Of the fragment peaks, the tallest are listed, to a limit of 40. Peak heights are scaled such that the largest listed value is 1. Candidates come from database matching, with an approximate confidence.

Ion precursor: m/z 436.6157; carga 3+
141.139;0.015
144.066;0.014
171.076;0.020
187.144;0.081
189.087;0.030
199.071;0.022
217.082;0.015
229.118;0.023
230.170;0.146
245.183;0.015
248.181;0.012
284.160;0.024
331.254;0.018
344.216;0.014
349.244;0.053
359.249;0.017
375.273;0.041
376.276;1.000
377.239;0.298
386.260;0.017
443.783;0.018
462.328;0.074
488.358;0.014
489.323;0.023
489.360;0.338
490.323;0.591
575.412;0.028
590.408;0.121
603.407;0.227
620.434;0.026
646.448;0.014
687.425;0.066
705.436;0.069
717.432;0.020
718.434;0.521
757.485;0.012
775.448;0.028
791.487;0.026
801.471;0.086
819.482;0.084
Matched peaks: 189.087 DT-CO internal, 199.071 DT-H2O internal, 217.082 DT internal, 229.118 LD internal, 230.170 whole tag, 245.183 y2^2+, 344.216 y4-H2O^2+, 349.244 a1, 359.249 y1-NH3, 376.276 y1, 377.239 b1, 462.328 a2, 489.360 y2, 490.323 b2, 575.412 a3, 590.408 y3, 603.407 b3, 687.425 y4-H2O, 705.436 y4, 718.434 b4, 791.487 a5, 801.471 b5-H2O, 819.482 b5
Putative IDs:
* (tmt)-FLLDTLK(tmt): 98%
Modifications: a TMT 6/10/11-plex tag on the N-terminus and a TMT 6/10/11-plex tag on K7
Formula: C57[13C]8H108N10[15N]2O15
Intensity explained: 91%
Backbone bonds with an ion: 6 of 6
Neutral mass: 1306.825 Da

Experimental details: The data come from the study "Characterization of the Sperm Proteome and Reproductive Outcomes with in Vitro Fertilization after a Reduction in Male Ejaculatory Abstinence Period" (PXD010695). Biological source: Homo sapiens. The study asks why semen from a short ejaculatory abstinence gives better sperm quality and IVF outcomes. Normal men gave a semen sample after 3–7 days of abstinence and a second one after 1–3 hours, and sperm proteomes and protein lysine modifications were compared between the two abstinence periods. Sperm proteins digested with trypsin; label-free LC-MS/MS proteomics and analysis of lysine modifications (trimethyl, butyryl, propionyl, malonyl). Proteolytic enzyme: trypsin. How were the spectra acquired? On Orbitrap Fusion, using HCD.